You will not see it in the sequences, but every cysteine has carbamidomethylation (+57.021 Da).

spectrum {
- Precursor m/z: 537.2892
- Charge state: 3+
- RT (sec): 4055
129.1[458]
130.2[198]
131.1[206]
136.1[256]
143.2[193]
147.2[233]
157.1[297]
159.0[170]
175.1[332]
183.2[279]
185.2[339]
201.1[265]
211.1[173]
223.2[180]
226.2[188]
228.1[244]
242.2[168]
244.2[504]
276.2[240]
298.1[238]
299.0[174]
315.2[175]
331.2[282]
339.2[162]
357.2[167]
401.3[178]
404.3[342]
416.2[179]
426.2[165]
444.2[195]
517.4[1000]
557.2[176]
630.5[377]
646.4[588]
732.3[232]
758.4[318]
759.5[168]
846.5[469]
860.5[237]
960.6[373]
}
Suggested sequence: QQVPSPLKEDIMPK
Match confidence: 80%
Could also be: QVQPSPLKEDIMPK 5%; KAVAYLLPFMEAEK 5%
Neutral mass: 1608.846 Da
Fragment assignments (first sequence): y(1) at 147.2 | y(2) at 244.2 | y(7) at 860.5 | y(2)-H2O at 226.2 | y(3)-H2O at 357.2 | b(3)-NH3 at 339.2 | y(1)-H2O or b(2)++ at 129.1 | y(6) or b(13)++ at 732.3

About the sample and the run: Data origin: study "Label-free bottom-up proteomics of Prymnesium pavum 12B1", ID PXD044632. Sample source (organism): Prymnesium parvum. Sample details: strain: 12B1; material: lyophilized cell pellet; extract: tryptic peptides (urea/SDS lysate). Digest: trypsin. Spectra were acquired by HCD fragmentation; the instrument was Orbitrap Fusion. Low-resolution MS/MS; allow 0.5 m/z on fragment masses.